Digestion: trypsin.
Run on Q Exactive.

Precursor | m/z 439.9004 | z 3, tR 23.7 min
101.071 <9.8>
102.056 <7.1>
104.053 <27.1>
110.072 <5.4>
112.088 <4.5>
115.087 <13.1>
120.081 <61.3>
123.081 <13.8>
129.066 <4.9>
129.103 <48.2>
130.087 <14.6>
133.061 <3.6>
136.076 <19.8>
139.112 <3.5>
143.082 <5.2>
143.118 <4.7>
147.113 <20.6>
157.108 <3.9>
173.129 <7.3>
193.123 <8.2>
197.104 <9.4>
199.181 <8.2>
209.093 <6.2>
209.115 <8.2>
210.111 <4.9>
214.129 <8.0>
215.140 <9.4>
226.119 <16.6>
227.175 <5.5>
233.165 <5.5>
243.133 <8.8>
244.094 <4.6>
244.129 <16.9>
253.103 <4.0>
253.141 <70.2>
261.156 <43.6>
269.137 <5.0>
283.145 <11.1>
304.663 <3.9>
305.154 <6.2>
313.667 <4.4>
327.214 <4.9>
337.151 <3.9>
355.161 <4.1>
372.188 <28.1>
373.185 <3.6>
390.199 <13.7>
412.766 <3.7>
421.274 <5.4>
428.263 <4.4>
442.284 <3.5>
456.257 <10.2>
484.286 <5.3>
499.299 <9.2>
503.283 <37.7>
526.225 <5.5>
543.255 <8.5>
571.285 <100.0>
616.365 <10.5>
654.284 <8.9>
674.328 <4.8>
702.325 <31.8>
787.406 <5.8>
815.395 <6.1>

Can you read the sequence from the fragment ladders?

The precursor appears at m/z 439.9004 with charge 3+; its neutral mass is 1316.679 Da.

y series from the C-terminal end, starting value H2O + H+ (19.018):
y1 147.113: +128.095 = K
y2 261.156: +114.043 = N
y3 390.199: +129.043 = E
y4 503.283: +113.084 = L/I
y5 616.365: +113.082 = L/I
From the final y ion to the full peptide (MH+): 701.32 = an unread stretch

b series (read from the N-terminus; start 1.007, a proton):
b2 214.129: +213.122 = perhaps G + R, or N + V (order unknown)
b3 327.214: +113.085 = L/I
b4 456.257: +129.043 = E
b5 571.285: +115.028 = D
b6 702.325: +131.040 = M

What the steps support is [213.122]LEDMLLENK; they leave the rest open. Read L as L or I.

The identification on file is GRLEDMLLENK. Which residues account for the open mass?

GR weighs 213.123, for the gap of 213.122.
Peptide mass: 1316.676 Da (calculated).

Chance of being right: 0.99
Peak labels:
147.113: y1
261.156: y2
390.199: y3
503.283: y4
616.365: y5
214.129: b2
327.214: b3
456.257: b4
571.285: b5
702.325: b6
129.103: y1-H2O
130.087: y1-NH3
244.129: y2-NH3
372.188: y3-H2O
197.104: b2-NH3
428.263: a4
674.328: a6
199.181: LL-CO internal
215.140: LE-CO internal
227.175: LL internal
243.133: LE internal
244.094: EN internal
102.056: Imm-E
104.053: Imm-M
112.088: Imm-R-NH3